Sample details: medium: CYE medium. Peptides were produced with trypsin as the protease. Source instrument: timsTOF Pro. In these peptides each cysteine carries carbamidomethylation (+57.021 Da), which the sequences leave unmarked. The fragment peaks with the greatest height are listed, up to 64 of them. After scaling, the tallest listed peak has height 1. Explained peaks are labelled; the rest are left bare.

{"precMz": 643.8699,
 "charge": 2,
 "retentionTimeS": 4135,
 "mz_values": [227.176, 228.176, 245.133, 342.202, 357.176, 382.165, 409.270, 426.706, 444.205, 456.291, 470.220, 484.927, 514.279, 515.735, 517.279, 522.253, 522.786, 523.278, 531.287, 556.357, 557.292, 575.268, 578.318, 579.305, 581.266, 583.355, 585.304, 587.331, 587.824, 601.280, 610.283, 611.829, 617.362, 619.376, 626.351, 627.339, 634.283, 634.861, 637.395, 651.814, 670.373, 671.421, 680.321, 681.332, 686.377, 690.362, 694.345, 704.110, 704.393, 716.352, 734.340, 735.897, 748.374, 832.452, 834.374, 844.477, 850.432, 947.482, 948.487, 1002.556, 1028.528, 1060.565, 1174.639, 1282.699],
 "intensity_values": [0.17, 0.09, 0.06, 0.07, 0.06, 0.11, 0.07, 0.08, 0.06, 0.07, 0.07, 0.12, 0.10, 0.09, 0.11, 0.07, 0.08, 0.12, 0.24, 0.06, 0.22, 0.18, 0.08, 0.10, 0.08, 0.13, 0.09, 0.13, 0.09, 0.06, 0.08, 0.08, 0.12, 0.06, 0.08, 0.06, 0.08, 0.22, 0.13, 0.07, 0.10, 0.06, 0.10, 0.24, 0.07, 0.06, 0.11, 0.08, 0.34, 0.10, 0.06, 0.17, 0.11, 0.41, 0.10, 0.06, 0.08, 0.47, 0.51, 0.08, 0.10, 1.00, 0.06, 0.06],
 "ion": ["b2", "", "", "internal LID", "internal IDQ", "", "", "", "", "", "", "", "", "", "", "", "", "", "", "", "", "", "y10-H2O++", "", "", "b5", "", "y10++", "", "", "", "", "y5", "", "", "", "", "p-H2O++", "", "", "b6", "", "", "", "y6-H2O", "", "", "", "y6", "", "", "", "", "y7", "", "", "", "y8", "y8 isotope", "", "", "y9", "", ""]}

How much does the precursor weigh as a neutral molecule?
1285.725 Da, the result of (m/z minus 1.00728) times 2.

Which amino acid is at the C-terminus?
Arginine [R].

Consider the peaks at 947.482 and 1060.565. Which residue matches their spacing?
The gap comes to 113.083. The residue that fits is leucine or isoleucine (L/I), residue mass 113.084.

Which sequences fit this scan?
LLIDQSLSEIR
Conf.: near certain
Other possibilities: n/a

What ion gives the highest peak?
Peak m/z 1060.565 -> y9: the last 9 residues (IDQSLSEIR), charge 1+.

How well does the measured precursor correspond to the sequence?
Since the calculated m/z is 643.8694, the error works out to +0.8 ppm.

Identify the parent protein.
Nicotinamide phosphoribosyltransferase (SAMN05444388_10969, A0A1M5RZR7), residues 468 to 478 (not unique: other genes encoding it, 1).

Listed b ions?
b2, b5 and b6.